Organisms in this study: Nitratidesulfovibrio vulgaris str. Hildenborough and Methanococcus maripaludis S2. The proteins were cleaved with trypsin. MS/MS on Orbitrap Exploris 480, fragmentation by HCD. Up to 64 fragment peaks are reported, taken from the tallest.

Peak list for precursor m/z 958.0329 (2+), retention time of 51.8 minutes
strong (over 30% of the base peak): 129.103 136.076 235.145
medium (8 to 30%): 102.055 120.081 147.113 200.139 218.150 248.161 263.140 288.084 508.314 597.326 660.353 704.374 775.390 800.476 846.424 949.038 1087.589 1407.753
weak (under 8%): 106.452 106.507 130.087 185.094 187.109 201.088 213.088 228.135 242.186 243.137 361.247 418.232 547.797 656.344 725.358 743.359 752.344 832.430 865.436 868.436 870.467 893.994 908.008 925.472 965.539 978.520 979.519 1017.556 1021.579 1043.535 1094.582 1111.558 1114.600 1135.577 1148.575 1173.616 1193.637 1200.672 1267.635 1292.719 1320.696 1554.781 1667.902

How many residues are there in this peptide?
17 amino acid residues.

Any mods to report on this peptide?
No, there is none to report.

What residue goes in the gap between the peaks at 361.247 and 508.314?
That is a gap of 147.067, so it matches phenylalanine (F) (residue mass 147.068).

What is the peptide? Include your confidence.
EADLARPVIEVVDFLTK
Confidence: near certain

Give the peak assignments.
102.06  a1
120.08  imm. F
129.10  y1-18
130.09  y1-17
147.11  y1
201.09  b2
248.16  y2
361.25  y3
508.31  y4
547.80  b10^2+
597.33  b11^2+
656.34  b6
704.37  b13^2+
800.48  y14^2+
949.04  precursor-18^2+
965.54  b9
1094.58  b10
1193.64  b11
1292.72  b12
1407.75  b13
1667.90  b15